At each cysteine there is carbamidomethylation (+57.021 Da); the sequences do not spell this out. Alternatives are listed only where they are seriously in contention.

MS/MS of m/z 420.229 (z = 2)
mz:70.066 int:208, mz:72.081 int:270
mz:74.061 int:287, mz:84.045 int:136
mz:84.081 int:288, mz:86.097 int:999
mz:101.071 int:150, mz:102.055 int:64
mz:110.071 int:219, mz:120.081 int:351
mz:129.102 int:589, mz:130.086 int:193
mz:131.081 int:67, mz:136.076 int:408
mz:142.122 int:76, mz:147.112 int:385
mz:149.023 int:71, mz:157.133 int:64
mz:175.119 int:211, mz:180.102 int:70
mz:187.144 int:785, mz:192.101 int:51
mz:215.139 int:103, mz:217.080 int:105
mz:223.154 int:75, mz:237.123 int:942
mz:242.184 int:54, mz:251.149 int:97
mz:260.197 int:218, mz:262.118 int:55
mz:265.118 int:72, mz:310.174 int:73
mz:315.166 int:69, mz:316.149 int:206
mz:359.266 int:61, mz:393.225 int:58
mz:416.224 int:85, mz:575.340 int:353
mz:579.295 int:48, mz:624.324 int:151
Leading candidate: TYSEVLK (99%)
PTMs: none; Explained intensity: 64%; Source protein: Serine/threonine-protein phosphatase 4 regulatory subunit 2 (A0A7M7GIS0); Location: 323-329; Observed mass: 838.443 Da
Peak labels:
mz:70.066 int:208 none, mz:72.081 int:270 imm(V)
mz:74.061 int:287 a1, mz:84.045 int:136 imm(E-H2O)
mz:84.081 int:288 imm(K-NH3), mz:86.097 int:999 imm(L/I)
mz:101.071 int:150 none, mz:102.055 int:64 imm(E)
mz:110.071 int:219 none, mz:120.081 int:351 none
mz:129.102 int:589 y1-H2O, mz:130.086 int:193 y1-NH3
mz:131.081 int:67 none, mz:136.076 int:408 imm(Y)
mz:142.122 int:76 none, mz:147.112 int:385 y1
mz:149.023 int:71 none, mz:157.133 int:64 none
mz:175.119 int:211 none, mz:180.102 int:70 none
mz:187.144 int:785 none, mz:192.101 int:51 none
mz:215.139 int:103 none, mz:217.080 int:105 internal-SE
mz:223.154 int:75 none, mz:237.123 int:942 a2
mz:242.184 int:54 y2-H2O, mz:251.149 int:97 none
mz:260.197 int:218 y2, mz:262.118 int:55 none
mz:265.118 int:72 b2, mz:310.174 int:73 none
mz:315.166 int:69 none, mz:316.149 int:206 internal-SEV
mz:359.266 int:61 y3, mz:393.225 int:58 none
mz:416.224 int:85 none, mz:575.340 int:353 y5
mz:579.295 int:48 none, mz:624.324 int:151 none

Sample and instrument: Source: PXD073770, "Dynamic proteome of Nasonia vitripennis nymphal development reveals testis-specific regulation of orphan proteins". Sampled organism(s): Nasonia vitripennis. Digestion: trypsin. Analysis was carried out on Q Exactive HF.